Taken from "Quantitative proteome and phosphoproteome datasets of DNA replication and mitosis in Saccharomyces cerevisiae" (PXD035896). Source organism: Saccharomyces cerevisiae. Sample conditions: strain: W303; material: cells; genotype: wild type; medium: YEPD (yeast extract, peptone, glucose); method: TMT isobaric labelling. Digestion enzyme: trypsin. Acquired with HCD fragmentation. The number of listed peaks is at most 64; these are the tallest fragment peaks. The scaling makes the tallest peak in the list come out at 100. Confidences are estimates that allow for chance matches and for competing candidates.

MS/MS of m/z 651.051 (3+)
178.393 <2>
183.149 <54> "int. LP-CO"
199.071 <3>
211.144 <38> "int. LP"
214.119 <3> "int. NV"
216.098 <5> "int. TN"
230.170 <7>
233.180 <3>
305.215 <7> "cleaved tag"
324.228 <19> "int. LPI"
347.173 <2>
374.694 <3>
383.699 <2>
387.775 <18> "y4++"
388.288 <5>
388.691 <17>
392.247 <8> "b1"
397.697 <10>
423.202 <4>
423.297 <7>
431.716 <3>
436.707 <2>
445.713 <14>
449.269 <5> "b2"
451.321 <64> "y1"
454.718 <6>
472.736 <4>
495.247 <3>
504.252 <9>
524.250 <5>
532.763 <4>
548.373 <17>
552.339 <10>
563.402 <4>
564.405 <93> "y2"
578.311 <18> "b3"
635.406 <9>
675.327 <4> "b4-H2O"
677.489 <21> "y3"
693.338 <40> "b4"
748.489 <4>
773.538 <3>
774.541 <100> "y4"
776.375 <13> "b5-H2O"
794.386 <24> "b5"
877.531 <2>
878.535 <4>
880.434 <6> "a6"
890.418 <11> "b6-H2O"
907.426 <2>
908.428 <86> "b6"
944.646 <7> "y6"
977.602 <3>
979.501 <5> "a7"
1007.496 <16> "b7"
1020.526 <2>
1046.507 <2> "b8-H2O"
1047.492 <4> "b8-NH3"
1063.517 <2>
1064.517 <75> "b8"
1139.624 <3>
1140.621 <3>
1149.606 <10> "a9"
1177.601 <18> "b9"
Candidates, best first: {"[+304.2071]-SGEDTNVGLPILK[+304.2071]": "firm"}
Explained intensity: 81% | Cleavages seen: 12 of 12 | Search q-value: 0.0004 | Source protein: Nucleoporin NUP1 (NUP1, P20676) | Protein positions: 176-188 | Organism: Saccharomyces cerevisiae | Neutral mass: 1950.131 Da